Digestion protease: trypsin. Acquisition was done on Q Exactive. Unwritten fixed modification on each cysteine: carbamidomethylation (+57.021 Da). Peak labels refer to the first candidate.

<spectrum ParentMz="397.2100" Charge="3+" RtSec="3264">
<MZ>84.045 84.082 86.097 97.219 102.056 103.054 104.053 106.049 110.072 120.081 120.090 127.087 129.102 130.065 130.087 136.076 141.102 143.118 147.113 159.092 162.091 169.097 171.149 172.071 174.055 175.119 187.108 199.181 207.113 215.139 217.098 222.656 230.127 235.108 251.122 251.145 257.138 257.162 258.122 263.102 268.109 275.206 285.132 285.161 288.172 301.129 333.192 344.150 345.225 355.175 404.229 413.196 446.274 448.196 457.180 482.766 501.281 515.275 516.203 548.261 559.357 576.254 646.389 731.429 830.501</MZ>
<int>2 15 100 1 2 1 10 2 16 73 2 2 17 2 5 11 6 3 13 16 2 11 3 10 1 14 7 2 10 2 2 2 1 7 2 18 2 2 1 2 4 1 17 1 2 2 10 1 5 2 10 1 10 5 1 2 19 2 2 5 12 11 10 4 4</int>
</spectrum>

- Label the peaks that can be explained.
  147.113 y1 +K; 333.192 y2 +W; 404.229 y3 +A; 501.281 y4 +P; 251.145 y4(2+); 285.132 b2 +FH; 448.196 b3 +Y; 576.254 b5 +AG; 129.102 y1-18; 130.087 y1-17; 257.138 a2; 548.261 a5; 141.102 int(PA-28); 169.097 int(PA); 207.113 int(YA-28); 230.127 int(AW-28); 235.108 int(YA); 258.122 int(AW); 301.129 int(HY); 355.175 int(PAW); 84.082 imm K-17; 86.097 imm L/I; 110.072 imm H; 120.081 imm F; 136.076 imm Y; 159.092 imm W

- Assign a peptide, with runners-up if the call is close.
  - FHYAGIPAWK [very strong, 99%]

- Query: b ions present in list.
  b2, b3 and b5.

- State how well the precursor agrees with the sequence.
  Since the calculated m/z is 397.2099, the error works out to +0.1 ppm.